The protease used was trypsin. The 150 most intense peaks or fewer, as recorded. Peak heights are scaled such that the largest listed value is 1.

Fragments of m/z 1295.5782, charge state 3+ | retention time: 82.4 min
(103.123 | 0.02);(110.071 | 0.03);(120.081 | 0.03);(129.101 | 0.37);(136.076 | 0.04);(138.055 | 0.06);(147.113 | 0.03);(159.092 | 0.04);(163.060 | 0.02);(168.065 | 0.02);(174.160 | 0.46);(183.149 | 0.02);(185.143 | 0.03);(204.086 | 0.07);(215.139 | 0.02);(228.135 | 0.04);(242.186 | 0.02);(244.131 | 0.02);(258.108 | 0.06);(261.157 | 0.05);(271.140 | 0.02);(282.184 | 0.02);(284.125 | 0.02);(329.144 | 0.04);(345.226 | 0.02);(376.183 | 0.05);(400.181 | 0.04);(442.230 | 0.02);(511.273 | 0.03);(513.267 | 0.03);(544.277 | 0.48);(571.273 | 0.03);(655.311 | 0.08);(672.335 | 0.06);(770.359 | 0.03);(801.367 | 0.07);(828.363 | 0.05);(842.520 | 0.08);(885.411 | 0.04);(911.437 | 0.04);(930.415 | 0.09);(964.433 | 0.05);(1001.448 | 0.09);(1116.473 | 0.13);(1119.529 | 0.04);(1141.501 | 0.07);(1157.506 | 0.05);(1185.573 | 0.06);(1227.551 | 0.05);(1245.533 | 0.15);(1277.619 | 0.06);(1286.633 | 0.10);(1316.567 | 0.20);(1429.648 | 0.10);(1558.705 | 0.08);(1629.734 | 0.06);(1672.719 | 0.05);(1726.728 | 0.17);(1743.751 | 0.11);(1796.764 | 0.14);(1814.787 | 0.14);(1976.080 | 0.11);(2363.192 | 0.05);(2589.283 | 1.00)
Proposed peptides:
1. QGWGDDEKELEQEQAAIADAAAELAEDAEEQPADNK	0.99
Molecular formula: C161H246N44O68
Monoisotopic mass: 3883.7144 Da
Cleavages seen: 18 of 35
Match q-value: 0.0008
Neutral mass: 3883.713 Da
Peaks accounted for: 147.11 -> y1, 261.16 -> y2, 376.18 -> y3, 544.28 -> y5, 672.34 -> y6, 801.37 -> y7, 930.42 -> y8, 1001.45 -> y9, 1116.47 -> y10, 1245.53 -> y11, 1316.57 -> y12, 1429.65 -> y13, 1558.71 -> y14, 1629.73 -> y15, 1672.72 -> b14, 1743.75 -> b15, 1814.79 -> b16, 964.43 -> b17^2, 129.10 -> y1-18, 244.13 -> y2-17, 655.31 -> y6-17, 1141.50 -> b10-17, 828.36 -> b14-17^2, 1726.73 -> b15-17, 1796.76 -> b16-18, 258.11 -> int EQ, 271.14 -> int QAA, 284.13 -> int PAD, 329.14 -> int EQA, 400.18 -> int EQAA, 159.09 -> imm(W)